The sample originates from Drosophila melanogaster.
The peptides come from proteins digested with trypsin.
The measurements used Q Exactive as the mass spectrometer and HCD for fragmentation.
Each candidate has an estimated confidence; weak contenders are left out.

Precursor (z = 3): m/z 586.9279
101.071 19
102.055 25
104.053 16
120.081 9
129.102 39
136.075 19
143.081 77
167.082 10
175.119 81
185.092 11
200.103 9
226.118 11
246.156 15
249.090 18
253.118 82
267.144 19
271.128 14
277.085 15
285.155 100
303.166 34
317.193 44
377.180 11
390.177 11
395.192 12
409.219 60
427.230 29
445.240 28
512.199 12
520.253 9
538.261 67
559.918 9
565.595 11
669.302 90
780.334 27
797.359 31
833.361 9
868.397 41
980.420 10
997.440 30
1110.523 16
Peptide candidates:
1. M[+15.9949]EEDKLEAQMEYAR, 99%
Modifications: oxidation on M1; Molecular formula: C72H115N19O28S2; Backbone bonds with an ion: 10 of 13; Residues the ladder does not order: M1-E2, E3-K5
Fragment annotation:
mz,ion
101.071,imm Q
102.055,imm E
104.053,imm M
136.075,imm Y
175.119,y(1)
200.103,internal AQ
246.156,y(2)
249.090,a(2)
277.085,b(2)
390.177,y(6)-H2O++
409.219,y(3)
520.253,y(4)-H2O
538.261,y(4)
565.595,precursor-CH4SO+++
669.302,y(5)
780.334,y(6)-NH3
797.359,y(6)
868.397,y(7)
980.420,y(8)-NH3
997.440,y(8)
1110.523,y(9)